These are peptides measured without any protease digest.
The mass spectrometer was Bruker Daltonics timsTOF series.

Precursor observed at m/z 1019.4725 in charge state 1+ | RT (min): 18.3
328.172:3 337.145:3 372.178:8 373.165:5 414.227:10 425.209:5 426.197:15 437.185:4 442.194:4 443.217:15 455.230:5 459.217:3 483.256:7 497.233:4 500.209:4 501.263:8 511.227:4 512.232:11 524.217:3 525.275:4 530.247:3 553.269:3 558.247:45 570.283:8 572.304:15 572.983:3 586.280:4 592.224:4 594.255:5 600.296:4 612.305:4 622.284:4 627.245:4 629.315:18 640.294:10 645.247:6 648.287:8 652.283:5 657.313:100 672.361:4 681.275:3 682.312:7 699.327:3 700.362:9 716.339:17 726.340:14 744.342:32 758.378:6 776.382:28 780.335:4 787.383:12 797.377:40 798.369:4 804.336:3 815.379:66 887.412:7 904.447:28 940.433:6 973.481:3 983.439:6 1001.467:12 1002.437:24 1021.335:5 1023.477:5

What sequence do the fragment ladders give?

The uncharged mass of the precursor at m/z 1019.4725 (1+) is 1018.465 Da.

y series from the C-terminal end, starting value H2O + H+ (19.018):
y 648.287: +629.269 = a gap that this step does not resolve
y 776.382: +128.095 = K
y 904.447: +128.065 = Q
Intact peptide (MH+) less the final y ion: 115.03 = D

b fragments, read from the N-terminus, starting with one proton (1.007):
b 372.178: +371.171 = a gap that this step does not resolve
b 443.217: +71.039 = A
b 558.247: +115.030 = D
b 657.313: +99.066 = V
b 744.342: +87.029 = S
b 815.379: +71.037 = A
(MH+ - H2O) less the final b ion: 186.08 = W

We match the spectrum to DQKADVSAW, calculated mass 1018.472 Da.

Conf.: 99%
Marked peaks: 648.287 is y6 | 776.382 is y7 | 904.447 is y8 | 372.178 is b3 | 443.217 is b4 | 558.247 is b5 | 657.313 is b6 | 744.342 is b7 | 815.379 is b8 | 758.378 is y7-H2O | 887.412 is y8-NH3 | 425.209 is b4-H2O | 426.197 is b4-NH3 | 640.294 is b6-NH3 | 726.340 is b7-H2O | 797.377 is b8-H2O | 798.369 is b8-NH3 | 530.247 is a5 | 629.315 is a6 | 716.339 is a7 | 787.383 is a8 | 1001.467 is p-H2O | 1002.437 is p-NH3 | 373.165 is int ADVS | 414.227 is int KADV